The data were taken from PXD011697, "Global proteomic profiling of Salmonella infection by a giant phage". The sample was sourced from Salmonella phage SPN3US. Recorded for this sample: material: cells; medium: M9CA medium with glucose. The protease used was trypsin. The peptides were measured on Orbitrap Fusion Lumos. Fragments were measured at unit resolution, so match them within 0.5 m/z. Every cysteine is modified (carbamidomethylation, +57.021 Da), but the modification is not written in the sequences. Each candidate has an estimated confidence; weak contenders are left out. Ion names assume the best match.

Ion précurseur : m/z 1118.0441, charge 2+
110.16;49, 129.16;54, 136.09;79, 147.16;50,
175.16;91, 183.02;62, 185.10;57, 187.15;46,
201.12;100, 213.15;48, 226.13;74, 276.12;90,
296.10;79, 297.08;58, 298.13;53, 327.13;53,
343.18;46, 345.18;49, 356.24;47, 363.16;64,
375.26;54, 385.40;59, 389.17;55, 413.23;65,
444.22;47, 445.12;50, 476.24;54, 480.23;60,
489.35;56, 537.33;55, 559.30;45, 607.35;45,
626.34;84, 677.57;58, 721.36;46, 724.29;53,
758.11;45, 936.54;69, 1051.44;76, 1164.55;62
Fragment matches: {"y(1)": 147.16, "y(2)": 276.12, "y(3)": 375.26, "y(4)": 489.35, "y(5)": 626.34, "y(7)": 936.54, "y(8)": 1051.44, "y(9)": 1164.55, "b(2)": 201.12, "y(1)-H2O": 129.16, "imm(H)": 110.16, "imm(Y)": 136.09}
Proposed peptide: VTLCDSPQAVLDFYHNVEK
Match probability: 99%
Could also be: -
Modified residues: only the fixed ones
Elemental formula: C99H151N25O32S
Theoretical neutral mass: 2234.0678 Da
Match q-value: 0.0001
Measured neutral mass: 2234.074 Da
Order not fixed by the main ion series: V1-T2, L3-V10, F13-Y14